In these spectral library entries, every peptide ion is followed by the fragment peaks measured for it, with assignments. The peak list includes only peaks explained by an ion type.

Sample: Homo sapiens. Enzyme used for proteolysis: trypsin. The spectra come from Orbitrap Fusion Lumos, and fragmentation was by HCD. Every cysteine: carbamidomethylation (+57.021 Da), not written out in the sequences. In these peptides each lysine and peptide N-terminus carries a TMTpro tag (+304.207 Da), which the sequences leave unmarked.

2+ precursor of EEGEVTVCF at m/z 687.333
```
308.106 27 y2-H2O
326.117 67 y2
434.257 15 b1
563.300 16 b2
620.321 18 b3
749.363 100 b4
848.432 50 b5
931.468 75 b6-H2O
949.479 49 b6
1030.536 17 b7-H2O
```
Confidence in the match: confident, 99%